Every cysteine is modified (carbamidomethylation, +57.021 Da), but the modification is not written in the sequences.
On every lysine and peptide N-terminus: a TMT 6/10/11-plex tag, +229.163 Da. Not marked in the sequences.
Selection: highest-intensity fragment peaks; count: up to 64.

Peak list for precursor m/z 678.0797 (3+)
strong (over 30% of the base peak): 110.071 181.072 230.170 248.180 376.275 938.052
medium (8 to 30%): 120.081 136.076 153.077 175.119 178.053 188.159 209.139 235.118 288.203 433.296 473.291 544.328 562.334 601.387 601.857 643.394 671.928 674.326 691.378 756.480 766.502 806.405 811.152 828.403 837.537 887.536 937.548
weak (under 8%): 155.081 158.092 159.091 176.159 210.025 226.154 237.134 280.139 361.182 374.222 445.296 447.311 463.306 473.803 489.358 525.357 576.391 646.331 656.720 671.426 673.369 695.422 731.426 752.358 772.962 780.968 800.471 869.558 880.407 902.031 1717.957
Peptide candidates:
  GSVAVLIKDEEGK, firm
Formula: C82[13C]12H161N18[15N]3O27; Theoretical neutral mass: 2031.2184 Da; Intensity explained: 35%; Bonds covered: 11 of 12; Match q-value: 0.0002; Residues the ladder does not order: G1-S2
Peak identities: 230.170 intact tag, 376.275 y1, 544.328 b4, 643.394 b5, 433.296 y2, 691.378 y4, 756.480 b6, 473.291 b3, 806.405 y5, 671.928 b9(2+) isotope, 562.334 y3, 374.222 b2, 671.426 b9(2+), 869.558 b7, 445.296 a3, 695.422 y8(2+), 673.369 y4-H2O, 800.471 b11(2+)

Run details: Enzymatic digestion was performed using trypsin.